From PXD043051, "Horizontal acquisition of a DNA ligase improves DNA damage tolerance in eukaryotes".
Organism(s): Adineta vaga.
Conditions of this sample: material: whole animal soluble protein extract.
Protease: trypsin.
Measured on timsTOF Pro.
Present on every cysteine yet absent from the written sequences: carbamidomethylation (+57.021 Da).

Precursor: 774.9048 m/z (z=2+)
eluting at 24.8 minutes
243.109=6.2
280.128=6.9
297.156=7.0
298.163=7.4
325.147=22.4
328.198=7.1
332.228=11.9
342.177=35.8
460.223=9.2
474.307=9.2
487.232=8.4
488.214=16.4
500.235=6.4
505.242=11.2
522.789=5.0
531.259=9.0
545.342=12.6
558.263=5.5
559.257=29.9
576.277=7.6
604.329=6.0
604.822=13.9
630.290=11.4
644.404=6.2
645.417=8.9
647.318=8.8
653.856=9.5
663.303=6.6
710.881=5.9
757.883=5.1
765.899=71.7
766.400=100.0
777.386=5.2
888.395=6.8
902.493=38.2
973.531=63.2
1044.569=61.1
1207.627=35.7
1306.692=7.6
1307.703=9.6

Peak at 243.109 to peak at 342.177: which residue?
Peak-to-peak difference 99.068; matches valine (V), residue mass 99.068.

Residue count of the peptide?
The peptide is 15 residues long.

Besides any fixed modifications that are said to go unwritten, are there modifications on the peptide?
The answer is no.

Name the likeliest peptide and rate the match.
1) QNVYAAEEVAAAGKK (99%)

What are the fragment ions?
mz,ion
243.109,b2
325.147,b3-NH3
328.198,internal AAGK
332.228,y3
342.177,b3
474.307,y5
487.232,b4-H2O
488.214,b4-NH3
505.242,b4
522.789,y11++
545.342,y6
558.263,b5-H2O
559.257,b5-NH3
576.277,b5
604.329,y12++
630.290,b6-NH3
644.404,y7
647.318,b6
653.856,y13++
710.881,y14++
765.899,prec-H2O++
766.400,prec-NH3++
902.493,y9
973.531,y10
1044.569,y11
1207.627,y12
1306.692,y13
1307.703,y13 isotope